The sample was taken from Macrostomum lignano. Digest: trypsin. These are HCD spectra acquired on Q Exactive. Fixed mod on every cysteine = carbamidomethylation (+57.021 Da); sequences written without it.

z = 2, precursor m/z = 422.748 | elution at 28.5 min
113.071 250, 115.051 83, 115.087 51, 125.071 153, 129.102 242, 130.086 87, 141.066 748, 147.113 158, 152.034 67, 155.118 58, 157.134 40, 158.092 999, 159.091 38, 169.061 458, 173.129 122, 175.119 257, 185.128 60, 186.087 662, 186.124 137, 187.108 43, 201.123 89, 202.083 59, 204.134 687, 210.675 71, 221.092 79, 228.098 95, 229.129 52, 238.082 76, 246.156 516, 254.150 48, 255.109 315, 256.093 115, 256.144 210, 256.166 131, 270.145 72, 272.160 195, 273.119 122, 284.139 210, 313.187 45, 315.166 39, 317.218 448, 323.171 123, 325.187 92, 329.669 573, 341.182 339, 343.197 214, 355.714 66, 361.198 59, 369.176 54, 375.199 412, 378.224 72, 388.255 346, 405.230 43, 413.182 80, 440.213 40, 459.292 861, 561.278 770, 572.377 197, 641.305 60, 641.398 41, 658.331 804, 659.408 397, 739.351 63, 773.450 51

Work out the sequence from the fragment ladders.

With a charge of 2+, the precursor at m/z 422.748 amounts to 843.481 Da as a neutral molecule.

y series, read from the C-terminus, beginning at water plus a proton (19.018):
y1 147.113: +128.095 = K
y2 204.134: +57.021 = G
y3 317.218: +113.084 = L/I
y4 388.255: +71.037 = A
y5 459.292: +71.037 = A
y6 572.377: +113.085 = L/I
y7 659.408: +87.031 = S
y8 773.450: +114.042 = N
Interval from the last y ion to the full peptide (MH+): 71.04 = A

b fragments, read from the N-terminus, starting with one proton (1.007):
b2 186.087: +185.080 = maybe A + N, or G + Q; order not shown
b3 273.119: +87.032 = S

The spectrum is assigned to ANSLAALGK, calculated mass 843.481 Da. Telling L from I takes more than these masses.

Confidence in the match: high, 99%
Annotated peaks: 129.10 y1-H2O | 130.09 y1-NH3 | 147.11 y1 | 157.13 int. LA-CO | 158.09 a2 | 169.06 b2-NH3 | 173.13 int. SL-CO | 185.13 int. LA | 186.09 b2 | 186.12 y2-H2O | 187.11 y2-NH3 | 201.12 int. SL | 202.08 int. NS | 204.13 y2 | 254.15 int. SLA-H2O | 255.11 b3-H2O | 256.09 b3-NH3 | 256.17 int. LAA | 272.16 int. SLA | 273.12 b3 | 313.19 int. AALG | 315.17 int. NSL | 317.22 y3 | 343.20 int. SLAA | 369.18 b4-NH3 | 378.22 y8-H2O^2 | 388.26 y4 | 440.21 b5-NH3 | 459.29 y5 | 572.38 y6 | 641.40 y7-H2O | 659.41 y7 | 773.45 y8